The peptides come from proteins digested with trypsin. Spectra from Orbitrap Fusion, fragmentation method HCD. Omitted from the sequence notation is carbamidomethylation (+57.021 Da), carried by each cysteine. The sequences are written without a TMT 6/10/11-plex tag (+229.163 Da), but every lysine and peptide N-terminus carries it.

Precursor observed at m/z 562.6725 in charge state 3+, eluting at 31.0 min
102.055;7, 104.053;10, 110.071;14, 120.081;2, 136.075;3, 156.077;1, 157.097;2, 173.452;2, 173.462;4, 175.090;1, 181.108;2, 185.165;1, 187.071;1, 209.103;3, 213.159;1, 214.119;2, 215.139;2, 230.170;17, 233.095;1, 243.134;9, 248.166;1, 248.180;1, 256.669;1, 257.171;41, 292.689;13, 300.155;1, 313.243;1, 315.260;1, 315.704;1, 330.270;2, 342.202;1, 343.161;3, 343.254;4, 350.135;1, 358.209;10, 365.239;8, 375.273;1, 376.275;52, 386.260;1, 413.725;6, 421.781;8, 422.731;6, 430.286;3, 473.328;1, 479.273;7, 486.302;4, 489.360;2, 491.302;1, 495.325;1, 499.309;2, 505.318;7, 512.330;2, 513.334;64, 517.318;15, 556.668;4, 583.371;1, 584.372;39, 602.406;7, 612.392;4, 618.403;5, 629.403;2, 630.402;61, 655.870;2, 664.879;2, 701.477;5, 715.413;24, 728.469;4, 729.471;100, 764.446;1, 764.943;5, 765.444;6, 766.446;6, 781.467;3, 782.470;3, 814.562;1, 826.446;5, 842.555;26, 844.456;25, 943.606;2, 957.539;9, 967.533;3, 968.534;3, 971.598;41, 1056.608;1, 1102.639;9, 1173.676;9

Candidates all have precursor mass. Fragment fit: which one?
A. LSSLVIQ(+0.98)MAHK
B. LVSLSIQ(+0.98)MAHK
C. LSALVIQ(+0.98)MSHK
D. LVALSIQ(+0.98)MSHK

Pick A, LSSLVIQ(+0.98)MAHK. b and y ions with a match: 22 for A, 18 for B, 7 for C and 6 for D.

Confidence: 99%
Peaks accounted for:
* 104.053 = imm M
* 110.071 = imm H
* 181.108 = internal AH-CO
* 185.165 = internal LV-CO
* 209.103 = internal AH
* 213.159 = internal LV
* 215.139 = internal IQ(+0.98)-CO
* 230.170 = tag ion
* 243.134 = internal IQ(+0.98)
* 257.171 = y2++
* 292.689 = y3++
* 315.260 = a1
* 342.202 = internal VIQ(+0.98)
* 343.254 = b1
* 358.209 = y4++
* 376.275 = y1
* 422.731 = y5++
* 430.286 = b2
* 479.273 = y6++
* 495.325 = y2-H2O
* 499.309 = b3-H2O
* 513.334 = y2
* 517.318 = b3
* 556.668 = p-H2O+++
* 584.372 = y3
* 602.406 = a4
* 612.392 = b4-H2O
* 630.402 = b4
* 655.870 = b10++
* 701.477 = a5
* 715.413 = y4
* 729.471 = b5
* 814.562 = a6
* 842.555 = b6
* 844.456 = y5
* 943.606 = a7
* 957.539 = y6
* 971.598 = b7
* 1056.608 = y7
* 1102.639 = b8
* 1173.676 = b9